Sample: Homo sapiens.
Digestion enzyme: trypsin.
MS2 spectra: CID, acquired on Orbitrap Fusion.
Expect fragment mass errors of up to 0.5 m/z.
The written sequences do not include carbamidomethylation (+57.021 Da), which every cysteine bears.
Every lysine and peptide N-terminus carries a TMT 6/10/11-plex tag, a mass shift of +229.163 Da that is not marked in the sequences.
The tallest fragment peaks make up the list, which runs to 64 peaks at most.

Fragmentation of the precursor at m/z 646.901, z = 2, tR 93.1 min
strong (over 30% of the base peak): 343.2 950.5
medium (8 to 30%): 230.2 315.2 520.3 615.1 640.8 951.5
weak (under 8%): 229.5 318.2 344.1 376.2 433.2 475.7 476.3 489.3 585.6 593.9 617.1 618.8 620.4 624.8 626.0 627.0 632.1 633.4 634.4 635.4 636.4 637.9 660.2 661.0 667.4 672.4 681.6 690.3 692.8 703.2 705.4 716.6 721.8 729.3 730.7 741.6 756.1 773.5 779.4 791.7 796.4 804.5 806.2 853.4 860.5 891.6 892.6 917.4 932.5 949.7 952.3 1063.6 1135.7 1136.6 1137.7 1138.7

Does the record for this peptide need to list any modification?
No modification to report.

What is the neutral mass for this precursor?
The value is 1291.787 Da, the product of (m/z − 1.00728) and 2.

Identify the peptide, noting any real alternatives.
LPGYLSGK
Estimated probability: 99%

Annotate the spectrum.
376.2 [y1+]; 433.2 [y2+]; 520.3 [y3+]; 633.4 [y4+]; 796.4 [y5+]; 853.4 [y6+]; 950.5 [y7+]; 475.7 [y7++]; 343.2 [b1+]; 660.2 [b4+]; 773.5 [b5+]; 860.5 [b6+]; 779.4 [y5-NH3+]; 315.2 [a1+]; 637.9 [precursor-H2O++]; 634.4 [y4+ 13C]; 951.5 [y7+ 13C]